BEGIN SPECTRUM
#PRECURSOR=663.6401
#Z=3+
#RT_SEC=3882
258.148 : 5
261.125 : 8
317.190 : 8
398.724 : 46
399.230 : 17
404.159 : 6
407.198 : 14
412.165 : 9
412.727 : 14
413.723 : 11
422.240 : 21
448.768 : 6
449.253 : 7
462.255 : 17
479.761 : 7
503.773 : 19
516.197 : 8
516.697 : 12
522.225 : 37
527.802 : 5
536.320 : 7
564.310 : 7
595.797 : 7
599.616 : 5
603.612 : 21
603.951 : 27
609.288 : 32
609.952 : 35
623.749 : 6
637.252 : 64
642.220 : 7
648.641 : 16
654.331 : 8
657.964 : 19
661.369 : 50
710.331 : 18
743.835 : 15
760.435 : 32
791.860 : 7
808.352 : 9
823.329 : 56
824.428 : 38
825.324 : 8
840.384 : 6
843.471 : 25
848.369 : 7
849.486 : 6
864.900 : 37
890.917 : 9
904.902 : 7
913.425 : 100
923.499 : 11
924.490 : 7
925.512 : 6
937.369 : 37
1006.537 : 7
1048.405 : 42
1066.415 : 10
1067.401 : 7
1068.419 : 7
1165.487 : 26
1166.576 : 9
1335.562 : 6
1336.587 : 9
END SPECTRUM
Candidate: YPIEHGIIT[Formyl]NWDDMEK, probability 90%
PTMs: formylation on T9
Mass error: -0.1 ppm
Matched intensity: 48%
Backbone bonds with an ion: 10 of 15
Measured neutral mass: 1987.898 Da
Order taken from the database: H5-I8, M14-K16
Assigned peaks: y(2)-H2O = 258.148 | b(2) = 261.125 | y(3) = 407.198 | y(6)^2 = 412.165 | b(8)^2 = 462.255 | y(4) = 522.225 | y(15)^3 = 609.288 | y(5) = 637.252 | p-NH3^3 = 657.964 | y(12)^2 = 743.835 | b(13)^2 = 791.860 | y(13)^2 = 808.352 | y(6) = 823.329 | b(14)-H2O^2 = 848.369 | y(14)^2 = 864.900 | y(15)-NH3^2 = 904.902 | y(15)^2 = 913.425 | b(8) = 923.499 | y(7) = 937.369 | y(8)-H2O = 1048.405 | y(8) = 1066.415 | b(10) = 1166.576

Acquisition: Biological source: Homo sapiens. Sample conditions: material: cerebral cortex; clinical group: chronic traumatic encephalopathy; extract: sarkosyl-insoluble fraction. The peptides come from proteins digested with trypsin. The peptides were measured on timsTOF Pro.